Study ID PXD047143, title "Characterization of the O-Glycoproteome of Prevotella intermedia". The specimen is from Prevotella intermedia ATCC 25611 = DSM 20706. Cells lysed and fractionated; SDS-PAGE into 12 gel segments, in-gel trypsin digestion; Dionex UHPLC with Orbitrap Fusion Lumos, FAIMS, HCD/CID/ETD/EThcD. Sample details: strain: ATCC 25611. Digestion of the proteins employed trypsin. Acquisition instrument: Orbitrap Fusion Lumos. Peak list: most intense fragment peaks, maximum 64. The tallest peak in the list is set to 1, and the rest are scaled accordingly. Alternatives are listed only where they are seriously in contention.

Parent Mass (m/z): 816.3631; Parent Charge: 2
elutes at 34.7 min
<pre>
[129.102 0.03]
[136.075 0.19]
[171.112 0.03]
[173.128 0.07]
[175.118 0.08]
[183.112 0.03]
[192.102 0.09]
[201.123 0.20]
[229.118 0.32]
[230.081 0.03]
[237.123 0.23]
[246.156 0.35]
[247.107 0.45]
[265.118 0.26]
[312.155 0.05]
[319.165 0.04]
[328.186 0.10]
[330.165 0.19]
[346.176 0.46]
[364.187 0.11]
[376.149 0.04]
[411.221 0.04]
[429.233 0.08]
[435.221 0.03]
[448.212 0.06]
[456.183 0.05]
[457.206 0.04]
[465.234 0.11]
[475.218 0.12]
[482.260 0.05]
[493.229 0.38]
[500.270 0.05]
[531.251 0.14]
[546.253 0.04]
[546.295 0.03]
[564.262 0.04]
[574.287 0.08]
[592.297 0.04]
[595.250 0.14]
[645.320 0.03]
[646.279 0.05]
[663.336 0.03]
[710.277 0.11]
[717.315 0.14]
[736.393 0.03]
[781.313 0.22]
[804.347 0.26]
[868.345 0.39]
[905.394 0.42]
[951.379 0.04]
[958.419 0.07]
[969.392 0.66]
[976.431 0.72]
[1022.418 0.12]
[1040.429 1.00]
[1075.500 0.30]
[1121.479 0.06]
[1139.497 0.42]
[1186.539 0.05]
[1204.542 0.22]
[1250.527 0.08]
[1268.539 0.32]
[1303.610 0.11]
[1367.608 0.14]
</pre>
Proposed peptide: YTVEVATSADM[Oxidation]SDAR - 99%
Mods: oxidation on M11
Precursor mass error: -1.7 ppm
Share of listed intensity explained: 93%
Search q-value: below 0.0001
Residues the ladder does not order: Y1-T2, S12-D13
Fragment matches:
* 136.075 = imm Y
* 171.112 = int(VA)
* 173.128 = int(TV-CO)
* 175.118 = y1
* 183.112 = int(TV-H2O)
* 201.123 = int(TV)
* 229.118 = int(VE)
* 237.123 = a2
* 246.156 = y2
* 247.107 = b2-H2O
* 265.118 = b2
* 312.155 = int(TVE-H2O)
* 328.186 = int(VEV)
* 330.165 = int(TVE)
* 346.176 = b3-H2O
* 364.187 = b3
* 429.233 = int(TVEV)
* 448.212 = y4
* 465.234 = a4
* 475.218 = b4-H2O
* 493.229 = b4
* 531.251 = y5-CH4SO
* 574.287 = b5-H2O
* 592.297 = b5
* 595.250 = y5
* 645.320 = b6-H2O
* 646.279 = y6-CH4SO
* 663.336 = b6
* 710.277 = y6
* 717.315 = y7-CH4SO
* 781.313 = y7
* 804.347 = y8-CH4SO
* 868.345 = y8
* 905.394 = y9-CH4SO
* 951.379 = y9-H2O
* 969.392 = y9
* 976.431 = y10-CH4SO
* 1022.418 = y10-H2O
* 1040.429 = y10
* 1075.500 = y11-CH4SO
* 1121.479 = y11-H2O
* 1139.497 = y11
* 1204.542 = y12-CH4SO
* 1250.527 = y12-H2O
* 1268.539 = y12
* 1303.610 = y13-CH4SO
* 1367.608 = y13